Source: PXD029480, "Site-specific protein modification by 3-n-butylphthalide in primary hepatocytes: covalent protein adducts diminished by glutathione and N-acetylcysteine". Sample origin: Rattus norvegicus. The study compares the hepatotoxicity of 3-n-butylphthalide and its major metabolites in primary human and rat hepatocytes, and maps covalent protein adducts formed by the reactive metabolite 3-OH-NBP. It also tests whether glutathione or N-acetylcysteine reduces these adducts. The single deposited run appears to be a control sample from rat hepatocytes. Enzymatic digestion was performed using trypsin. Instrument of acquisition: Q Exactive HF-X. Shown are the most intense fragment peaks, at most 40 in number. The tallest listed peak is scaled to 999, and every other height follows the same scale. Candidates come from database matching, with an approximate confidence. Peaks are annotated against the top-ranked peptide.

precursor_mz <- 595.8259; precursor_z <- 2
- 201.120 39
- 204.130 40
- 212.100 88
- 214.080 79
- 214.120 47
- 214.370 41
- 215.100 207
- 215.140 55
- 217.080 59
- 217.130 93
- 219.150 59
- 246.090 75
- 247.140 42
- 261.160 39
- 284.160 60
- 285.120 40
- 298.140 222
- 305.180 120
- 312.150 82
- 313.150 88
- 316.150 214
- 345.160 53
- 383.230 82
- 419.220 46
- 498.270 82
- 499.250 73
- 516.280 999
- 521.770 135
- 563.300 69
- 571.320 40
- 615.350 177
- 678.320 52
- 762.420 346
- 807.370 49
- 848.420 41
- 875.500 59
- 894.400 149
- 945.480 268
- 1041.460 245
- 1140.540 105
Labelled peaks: 305.18 y_3 +TGK, 419.22 y_4 +N, 516.28 y_5 +P, 615.35 y_6 +V, 762.42 y_7 +F, 875.50 y_8 +I, 215.10 b_2 +VD, 316.15 b_3 +T, 498.27 y_5-H2O, 499.25 y_5-NH3, 298.14 b_3-H2O, 215.14 TI internal, 217.08 DT internal, 261.16 IF internal, 313.15 PNT internal
Interpretation: VDTIFVPNTGK - 99%
Mods: none | Theoretical neutral mass: 1189.6343 Da | Mass error: +2.5 ppm | Matched intensity: 57% | Bond coverage: 7 of 10 | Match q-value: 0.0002 | Protein: Non-selective voltage-gated ion channel VDAC3 (Vdac3, Q9R1Z0) | Location: 99-109 | Species: Rattus norvegicus | Neutral mass: 1189.637 Da | Order taken from the database: V1-D2, T9-K11